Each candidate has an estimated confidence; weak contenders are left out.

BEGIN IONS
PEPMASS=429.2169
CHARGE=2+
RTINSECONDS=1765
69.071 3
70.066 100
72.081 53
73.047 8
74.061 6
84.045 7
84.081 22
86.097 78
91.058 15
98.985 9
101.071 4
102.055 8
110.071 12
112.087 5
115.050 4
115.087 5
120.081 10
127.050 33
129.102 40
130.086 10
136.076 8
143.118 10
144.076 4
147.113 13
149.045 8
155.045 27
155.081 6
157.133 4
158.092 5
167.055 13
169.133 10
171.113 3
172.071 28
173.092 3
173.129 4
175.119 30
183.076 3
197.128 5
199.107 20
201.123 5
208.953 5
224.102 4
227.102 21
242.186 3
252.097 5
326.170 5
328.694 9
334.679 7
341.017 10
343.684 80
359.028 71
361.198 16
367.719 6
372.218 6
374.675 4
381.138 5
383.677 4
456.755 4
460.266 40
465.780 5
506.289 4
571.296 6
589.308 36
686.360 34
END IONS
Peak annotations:
175.119: y1
361.198: y2
460.266: y3
589.308: y4
686.360: y5
343.684: y5^2
172.071: b2
158.092: y1-NH3
571.296: y4-H2O
334.679: y5-H2O^2
155.045: b2-NH3
252.097: b3-NH3
381.138: b4-NH3
144.076: a2
199.107: int(PE-CO)
227.102: int(PE)
326.170: int(PEV)
70.066: Imm-P
72.081: Imm-V
84.045: Imm-E-H2O
102.055: Imm-E
112.087: Imm-R-NH3
Rank 1: GNPEVWR, 99%
Modifications: none | Measured neutral mass: 856.419 Da | Order not shown by the fragments: G1-N2

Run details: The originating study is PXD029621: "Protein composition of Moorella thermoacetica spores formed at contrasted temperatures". The sample was sourced from Moorella thermoacetica ATCC 39073. The protein sample was treated with trypsin for digestion. Spectra were recorded on Exactive Plus using HCD fragmentation.